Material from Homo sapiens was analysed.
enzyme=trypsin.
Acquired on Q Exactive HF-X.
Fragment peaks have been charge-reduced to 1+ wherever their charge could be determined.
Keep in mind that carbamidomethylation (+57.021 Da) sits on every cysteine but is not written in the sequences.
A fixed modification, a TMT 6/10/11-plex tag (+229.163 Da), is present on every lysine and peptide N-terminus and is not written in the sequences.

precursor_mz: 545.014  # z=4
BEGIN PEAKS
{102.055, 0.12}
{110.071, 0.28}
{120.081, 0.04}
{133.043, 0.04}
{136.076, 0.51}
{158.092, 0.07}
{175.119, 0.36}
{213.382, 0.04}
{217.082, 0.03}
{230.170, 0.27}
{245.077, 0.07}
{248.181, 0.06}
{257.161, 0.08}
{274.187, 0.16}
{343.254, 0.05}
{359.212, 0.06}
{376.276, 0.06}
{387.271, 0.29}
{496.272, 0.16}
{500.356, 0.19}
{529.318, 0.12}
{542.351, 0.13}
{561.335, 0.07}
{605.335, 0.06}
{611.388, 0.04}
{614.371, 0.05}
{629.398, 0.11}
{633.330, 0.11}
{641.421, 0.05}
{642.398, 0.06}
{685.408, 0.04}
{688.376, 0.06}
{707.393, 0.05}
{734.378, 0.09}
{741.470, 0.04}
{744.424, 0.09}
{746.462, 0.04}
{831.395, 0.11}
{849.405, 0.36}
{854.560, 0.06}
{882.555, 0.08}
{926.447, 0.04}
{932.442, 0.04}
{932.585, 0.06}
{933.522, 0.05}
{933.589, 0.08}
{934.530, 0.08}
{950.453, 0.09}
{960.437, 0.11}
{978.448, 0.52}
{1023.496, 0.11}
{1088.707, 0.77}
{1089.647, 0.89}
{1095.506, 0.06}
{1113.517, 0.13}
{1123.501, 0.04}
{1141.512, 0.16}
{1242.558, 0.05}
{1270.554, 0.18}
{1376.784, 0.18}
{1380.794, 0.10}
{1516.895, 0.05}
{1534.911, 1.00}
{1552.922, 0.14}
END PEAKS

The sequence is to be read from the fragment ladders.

A precursor at m/z 545.014 with charge 4+ means a neutral mass of 2176.027 Da.

Starting from water plus a proton (19.018), the y series reads from the C-terminus:
y1 175.119: +156.101 = R
y2 274.187: +99.068 = V
y3 387.271: +113.084 = L/I
y4 500.356: +113.085 = L/I
y5 629.398: +129.042 = E
y6 744.424: +115.026 = D
Delta mass, final y ion to intact peptide (MH+): 1432.61 = residues not identified by this step

b-ion ladder, read starting at the N-terminus, from a single proton (1.007):
b1 359.212: +358.205 = E with the terminal +229.16
b2 496.272: +137.060 = H
b3 633.330: +137.058 = H
b4 734.378: +101.048 = T
b5 849.405: +115.027 = D
b6 978.448: +129.043 = E
b7 1141.512: +163.064 = Y
b8 1270.554: +129.042 = E

The complement of y 744.424 lies 163.06 from b 1270.554: Y

Result: EHHTDEYEYDELIVR, 2176.028 Da (calculated). These steps cannot tell L from I.

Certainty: 99%
Labelled peaks:
b6	978.448
immonium Y	136.076
b5	849.405
y1	175.119
y3	387.271
immonium H	110.071
tag ion	230.170
y4	500.356
b8	1270.554
y2	274.187
b7	1141.512
b2	496.272
a7	1113.517
immonium E	102.055
y5	629.398
b5-H2O	831.395
b3	633.330
b6-H2O	960.437
y6	744.424
a6	950.453
b4	734.378
y2-NH3	257.161
y1-NH3	158.092
int. DE	245.077
a3	605.335
b1	359.212
a8	1242.558
b7-H2O	1123.501
y5-H2O	611.388
int. TD	217.082